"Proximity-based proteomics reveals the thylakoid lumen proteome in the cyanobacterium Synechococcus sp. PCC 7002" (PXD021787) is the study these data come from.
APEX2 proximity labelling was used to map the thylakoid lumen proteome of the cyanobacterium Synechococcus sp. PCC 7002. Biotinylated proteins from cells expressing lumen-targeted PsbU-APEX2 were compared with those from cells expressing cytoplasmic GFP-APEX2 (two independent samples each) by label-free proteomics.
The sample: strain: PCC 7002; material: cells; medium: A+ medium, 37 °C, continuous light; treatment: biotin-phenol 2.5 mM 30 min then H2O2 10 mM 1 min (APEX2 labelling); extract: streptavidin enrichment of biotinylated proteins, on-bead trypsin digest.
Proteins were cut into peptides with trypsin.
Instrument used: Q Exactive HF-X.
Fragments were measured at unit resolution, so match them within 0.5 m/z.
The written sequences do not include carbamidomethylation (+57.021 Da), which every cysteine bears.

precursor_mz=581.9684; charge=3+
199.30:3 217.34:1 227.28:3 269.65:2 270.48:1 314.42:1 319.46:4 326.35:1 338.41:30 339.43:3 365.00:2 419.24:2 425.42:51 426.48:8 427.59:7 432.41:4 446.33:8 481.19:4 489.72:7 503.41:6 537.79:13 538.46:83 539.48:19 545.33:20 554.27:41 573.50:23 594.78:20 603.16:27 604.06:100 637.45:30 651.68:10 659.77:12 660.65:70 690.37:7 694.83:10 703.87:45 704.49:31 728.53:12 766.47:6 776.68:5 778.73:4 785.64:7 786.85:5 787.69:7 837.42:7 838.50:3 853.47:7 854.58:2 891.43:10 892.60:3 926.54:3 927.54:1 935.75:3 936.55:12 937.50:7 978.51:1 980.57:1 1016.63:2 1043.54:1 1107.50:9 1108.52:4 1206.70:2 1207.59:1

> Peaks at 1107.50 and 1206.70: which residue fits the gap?
A residue mass of 99.07, that of valine (V), matches the observed gap of 99.20.

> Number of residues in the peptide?
Residues: 14.

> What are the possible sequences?
IRETEVYSEVISYR (firm, 99%)

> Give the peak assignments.
604.06 b(10)²⁺ | 538.46 y(4) | 660.65 b(11)²⁺ | 425.42 y(3) | 703.87 b(12)²⁺ | 554.27 b(9)²⁺ | 338.41 y(2) | 637.45 y(5) | 594.78 b(10)-H2O²⁺ | 545.33 b(9)-H2O²⁺ | 539.48 y(4) M+1 | 728.53 b(6) | 651.68 b(11)-H2O²⁺ | 891.43 b(7) | 694.83 b(12)-H2O²⁺ | 1107.50 b(9) | 446.33 b(7)²⁺ | 426.48 y(3) M+1 | 785.64 b(13)²⁺ | 853.47 y(7) | 489.72 b(8)²⁺ | 766.47 y(6) | 776.68 b(13)-H2O²⁺ | 1108.52 b(9) M+1 | 319.46 y(5)²⁺ | 892.60 b(7) M+1 | 365.00 b(6)²⁺ | 1206.70 b(10) | 854.58 y(7) M+1 | 1016.63 y(8) | 1207.59 b(10) M+1 | 978.51 b(8)

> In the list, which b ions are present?
b6, b7, b8, b9, b10, b11, b12 and b13.